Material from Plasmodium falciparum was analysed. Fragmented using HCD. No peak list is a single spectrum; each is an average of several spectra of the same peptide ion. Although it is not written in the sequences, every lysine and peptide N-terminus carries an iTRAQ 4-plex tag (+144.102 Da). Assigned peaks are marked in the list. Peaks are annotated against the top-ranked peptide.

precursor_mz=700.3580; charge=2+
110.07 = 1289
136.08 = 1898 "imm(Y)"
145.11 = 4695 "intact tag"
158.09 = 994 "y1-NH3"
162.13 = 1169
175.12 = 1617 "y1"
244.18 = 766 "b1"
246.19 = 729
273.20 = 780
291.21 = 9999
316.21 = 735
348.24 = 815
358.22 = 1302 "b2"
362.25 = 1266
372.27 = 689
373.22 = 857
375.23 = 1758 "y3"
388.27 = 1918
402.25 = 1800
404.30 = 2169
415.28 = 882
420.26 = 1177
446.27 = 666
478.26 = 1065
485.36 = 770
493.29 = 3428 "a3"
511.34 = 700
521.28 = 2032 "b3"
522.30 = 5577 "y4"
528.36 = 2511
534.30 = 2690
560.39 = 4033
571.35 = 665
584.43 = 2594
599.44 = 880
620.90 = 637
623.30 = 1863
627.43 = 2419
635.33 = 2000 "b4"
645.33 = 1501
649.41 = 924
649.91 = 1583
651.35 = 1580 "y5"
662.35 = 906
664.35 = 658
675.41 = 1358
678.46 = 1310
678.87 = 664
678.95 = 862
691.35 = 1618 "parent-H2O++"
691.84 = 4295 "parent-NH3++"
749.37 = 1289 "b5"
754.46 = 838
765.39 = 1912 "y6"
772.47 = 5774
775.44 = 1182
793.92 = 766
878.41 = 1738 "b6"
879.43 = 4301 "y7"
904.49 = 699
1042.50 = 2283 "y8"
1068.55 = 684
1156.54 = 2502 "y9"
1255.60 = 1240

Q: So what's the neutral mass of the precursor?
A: In daltons, 1398.701, from (m/z − 1.00728) × 2.

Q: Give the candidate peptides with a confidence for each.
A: VNYNNEFSIR
Match confidence: near certain

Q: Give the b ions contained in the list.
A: b1, b2, b3, b4, b5 and b6.